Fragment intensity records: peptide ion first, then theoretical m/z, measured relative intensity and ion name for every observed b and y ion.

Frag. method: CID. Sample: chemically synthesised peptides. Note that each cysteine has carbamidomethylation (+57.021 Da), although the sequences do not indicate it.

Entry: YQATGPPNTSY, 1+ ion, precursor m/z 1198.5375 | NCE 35
581.257,0.05 = y5
618.288,0.01 = b6
678.309,1.00 = y6
735.331,0.43 = y7
829.384,0.05 = b8
836.378,0.25 = y8
907.416,0.31 = y9
930.432,0.09 = b9
1017.464,0.09 = b10
1035.474,0.01 = y10

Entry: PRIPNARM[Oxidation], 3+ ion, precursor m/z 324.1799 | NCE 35
166.053,0.04 = y1
232.653,0.04 = b4²⁺
254.161,0.11 = b2
289.674,0.23 = b5²⁺
302.647,1.00 = y5²⁺
359.189,0.04 = y6²⁺
367.245,0.19 = b3
393.191,0.17 = y3
403.243,0.13 = b7²⁺
437.240,0.13 = y7²⁺
507.234,0.06 = y4

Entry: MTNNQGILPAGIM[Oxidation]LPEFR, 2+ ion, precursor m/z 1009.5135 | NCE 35
322.187,0.02 = y2
548.283,0.10 = y4
573.802,0.01 = y10²⁺
589.240,0.03 = b5
630.344,0.01 = y11²⁺
646.261,0.02 = b6
661.367,0.05 = y5
686.886,0.01 = y12²⁺
715.397,0.01 = y13²⁺
759.345,0.05 = b7
779.427,0.02 = y14²⁺
808.402,0.08 = y6
836.448,0.03 = y15²⁺
872.429,0.13 = b8
893.469,0.01 = y16²⁺
921.486,0.04 = y7
943.993,0.03 = y17²⁺
969.482,0.03 = b9
978.508,0.17 = y8
1040.519,0.03 = b10
1049.545,0.03 = y9
1097.541,0.02 = b11
1146.598,1.00 = y10
1210.625,0.04 = b12
1259.682,0.41 = y11
1357.660,0.03 = b13
1372.766,0.04 = y12
1429.787,0.11 = y13
1470.744,0.09 = b14
1557.846,0.02 = y14
1696.840,0.01 = b16
1843.908,0.03 = b17

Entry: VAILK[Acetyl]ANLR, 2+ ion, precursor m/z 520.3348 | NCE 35
171.113,0.07 = b2
175.119,0.06 = y1
284.197,0.23 = b3
288.203,0.10 = y2
378.740,0.14 = y6²⁺
397.281,0.18 = b4
402.246,0.19 = y3
435.282,1.00 = y7²⁺
470.801,0.06 = y8²⁺
473.283,0.45 = y4
567.386,0.27 = b5
638.424,0.13 = b6
643.389,0.53 = y5
752.466,0.07 = b7
756.473,0.53 = y6
865.551,0.10 = b8
869.557,0.17 = y7
940.594,0.03 = y8